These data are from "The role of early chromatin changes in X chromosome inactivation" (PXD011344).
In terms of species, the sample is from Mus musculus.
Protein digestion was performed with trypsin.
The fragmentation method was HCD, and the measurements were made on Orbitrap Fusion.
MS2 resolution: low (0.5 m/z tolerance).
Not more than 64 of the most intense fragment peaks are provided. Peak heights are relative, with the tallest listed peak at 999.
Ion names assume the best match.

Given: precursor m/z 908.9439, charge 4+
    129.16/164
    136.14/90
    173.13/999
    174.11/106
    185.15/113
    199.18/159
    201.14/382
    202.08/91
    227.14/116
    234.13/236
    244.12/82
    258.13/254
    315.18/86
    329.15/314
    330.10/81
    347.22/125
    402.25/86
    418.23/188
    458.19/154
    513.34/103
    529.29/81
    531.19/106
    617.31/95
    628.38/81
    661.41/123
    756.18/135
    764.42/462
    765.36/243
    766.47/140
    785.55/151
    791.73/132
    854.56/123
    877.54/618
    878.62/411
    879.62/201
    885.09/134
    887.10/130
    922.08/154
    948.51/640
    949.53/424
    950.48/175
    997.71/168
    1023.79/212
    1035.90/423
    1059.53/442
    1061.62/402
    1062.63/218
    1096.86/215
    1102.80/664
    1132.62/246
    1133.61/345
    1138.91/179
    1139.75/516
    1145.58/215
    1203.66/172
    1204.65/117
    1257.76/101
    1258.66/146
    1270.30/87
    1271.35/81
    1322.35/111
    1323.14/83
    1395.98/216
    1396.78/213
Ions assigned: y2 +SK 234.13 | y3 +I 347.22 | y4 +A 418.23 | y6 +NE 661.41 | y7 +C 764.42 | y8 +L 877.54 | y9 +A 948.51 | y10 +L 1061.62 | y11 +A 1132.62 | y12 +A 1203.66 | y24^2 1257.76 | y25^2 +E 1322.35 | y26^2 +F 1395.98 | y28^3 +SI 997.71 | y29^3 +N 1035.90 | y30^3 +A 1059.53 | b2 +SL 201.14 | b3 +Q 329.15 | b4 +E 458.19 | b5 +A 529.29 | y1-H2O 129.16 | a2 173.13 | y7 M+1 765.36 | y8 M+1 878.62 | y9 M+1 949.53 | y10 M+1 1062.63 | y12 M+1 1204.65
Sequences that fit:
  SLQEANSIFEESLHLEQKGDCAAALALCNEAISK - very strong, 99%
PTMs: none
Calculated mass: 3631.7498 Da
Error: -0.9 ppm
Explained intensity: 57%
Cleavages seen: 18 of 33
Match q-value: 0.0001
Protein: Ubiquitin carboxyl-terminal hydrolase 54 (Usp54, Q8BL06)
Position in protein: 738-771
Observed mass: 3631.746 Da
Order not shown by the fragments: S1-L2, S7-I8, E11-A22, N29-E30, S33-K34